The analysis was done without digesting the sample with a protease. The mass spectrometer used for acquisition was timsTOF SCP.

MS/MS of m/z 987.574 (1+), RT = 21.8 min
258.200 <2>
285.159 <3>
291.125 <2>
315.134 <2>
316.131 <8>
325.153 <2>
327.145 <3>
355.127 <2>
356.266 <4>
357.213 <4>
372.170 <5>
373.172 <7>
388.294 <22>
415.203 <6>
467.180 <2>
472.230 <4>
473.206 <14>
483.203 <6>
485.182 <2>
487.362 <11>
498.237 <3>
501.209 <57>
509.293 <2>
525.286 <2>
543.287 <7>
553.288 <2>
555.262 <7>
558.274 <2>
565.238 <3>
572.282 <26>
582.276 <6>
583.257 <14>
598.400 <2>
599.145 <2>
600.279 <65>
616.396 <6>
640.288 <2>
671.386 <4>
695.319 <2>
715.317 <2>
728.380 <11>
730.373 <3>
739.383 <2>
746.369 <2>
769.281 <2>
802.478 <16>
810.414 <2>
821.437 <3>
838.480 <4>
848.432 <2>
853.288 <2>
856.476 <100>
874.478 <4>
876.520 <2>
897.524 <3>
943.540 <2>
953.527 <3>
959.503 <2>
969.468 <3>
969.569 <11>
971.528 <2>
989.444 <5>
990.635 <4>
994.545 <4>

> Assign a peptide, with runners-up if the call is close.
1. GQWEVKKI (confidence 0.99)

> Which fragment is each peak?
| m/z | ion |
|---|---|
| 856.476 | b(7) |
| 600.279 | b(5) |
| 501.209 | b(4) |
| 572.282 | a(5) |
| 388.294 | y(3) |
| 802.478 | y(6) |
| 583.257 | b(5)-NH3 |
| 728.380 | b(6) |
| 969.569 | precursor-H2O |
| 487.362 | y(4) |
| 316.131 | internal WE |
| 543.287 | internal WEVK |
| 616.396 | y(5) |
| 483.203 | b(4)-H2O |
| 415.203 | internal WEV |
| 582.276 | b(5)-H2O |
| 372.170 | b(3) |
| 838.480 | b(7)-H2O |
| 356.266 | internal VKK |
| 357.213 | internal EVK |
| 598.400 | y(5)-H2O |